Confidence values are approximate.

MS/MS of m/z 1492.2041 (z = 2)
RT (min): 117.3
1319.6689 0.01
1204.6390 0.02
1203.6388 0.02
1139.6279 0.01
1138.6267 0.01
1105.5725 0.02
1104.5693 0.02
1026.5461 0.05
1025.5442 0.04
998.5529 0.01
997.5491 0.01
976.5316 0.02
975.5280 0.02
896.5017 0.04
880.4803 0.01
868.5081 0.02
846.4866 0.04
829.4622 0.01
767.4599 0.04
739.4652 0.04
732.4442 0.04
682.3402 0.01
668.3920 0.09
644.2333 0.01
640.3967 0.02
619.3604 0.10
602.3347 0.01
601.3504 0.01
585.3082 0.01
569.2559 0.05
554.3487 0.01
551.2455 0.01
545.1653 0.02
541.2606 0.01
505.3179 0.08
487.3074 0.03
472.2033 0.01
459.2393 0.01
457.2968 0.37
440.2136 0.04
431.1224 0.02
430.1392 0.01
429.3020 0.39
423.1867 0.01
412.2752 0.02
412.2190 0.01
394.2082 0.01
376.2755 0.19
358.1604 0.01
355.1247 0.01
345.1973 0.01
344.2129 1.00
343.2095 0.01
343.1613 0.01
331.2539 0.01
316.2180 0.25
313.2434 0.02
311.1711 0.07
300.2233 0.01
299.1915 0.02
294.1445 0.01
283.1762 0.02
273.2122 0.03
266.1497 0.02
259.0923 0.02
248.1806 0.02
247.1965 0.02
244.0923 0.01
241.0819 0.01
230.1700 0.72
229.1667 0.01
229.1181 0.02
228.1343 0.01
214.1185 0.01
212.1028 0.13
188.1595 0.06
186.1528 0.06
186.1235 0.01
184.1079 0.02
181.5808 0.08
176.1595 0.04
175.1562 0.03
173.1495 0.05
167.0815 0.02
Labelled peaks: 376.2755 = y1 | 505.3179 = y2 | 619.3604 = y3 | 732.4442 = y4 | 846.4866 = y5 | 975.5280 = y6 | 1104.5693 = y7 | 1203.6388 = y8 | 344.2129 = b1 | 457.2968 = b2 | 554.3487 = b3 | 668.3920 = b4 | 767.4599 = b5 | 896.5017 = b6 | 1025.5442 = b7 | 1138.6267 = b8 | 487.3074 = y2-H2O | 601.3504 = y3-H2O | 602.3347 = y3-NH3 | 829.4622 = y5-NH3 | 316.2180 = a1 | 429.3020 = a2 | 640.3967 = a4 | 739.4652 = a5 | 868.5081 = a6 | 997.5491 = a7 | 184.1079 = int PN-CO | 186.1235 = int NV-CO | 212.1028 = int PN | 214.1185 = int NV | 228.1343 = int IN | 229.1181 = int VE | 241.0819 = int EE-H2O | 244.0923 = int EN | 259.0923 = int EE | 311.1711 = int PNV | 343.1613 = int NVE | 358.1604 = int VEE | 440.2136 = int PNVE | 472.2033 = int NVEE | 569.2559 = int PNVEE | 682.3402 = int PNVEEI | 230.1700 = cleaved tag | 998.5529 = a7 M+1 | 1026.5461 = b7 M+1 | 1139.6279 = b8 M+1 | 1204.6390 = y8 M+1
First choice: [TMT6plex]-NIPNVEEINS[Phospho]MDDVEENINEK[TMT6plex], 0.99
Elemental formula: C116[13C]8H202N29[15N]2O49PS
Bonds covered: 16 of 20
Protein: Uncharacterized protein (PF3D7_1405000, Q8IM44)
Position in protein: 177-197
Taxon: Plasmodium falciparum
Residues whose order the peaks leave open: N9-D13

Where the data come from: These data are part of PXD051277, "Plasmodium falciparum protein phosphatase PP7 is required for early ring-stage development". Sample source (organism): Plasmodium falciparum 3D7. Experimental condition: strain: 3D7 DiCre PP7-HA:loxP; material: schizonts (saponin-lysed parasite pellet); medium: RPMI 1640 with Albumax II in human erythrocytes; extract: SMOAC phosphopeptide enrichment, basic reversed-phase fractionation; tmt channels: vehicle (DMSO) vs rapamycin-induced PP7 disruption, 5 each; fraction: fraction 4. Cleaved with trypsin. MS/MS on Orbitrap Eclipse, fragmentation by HCD.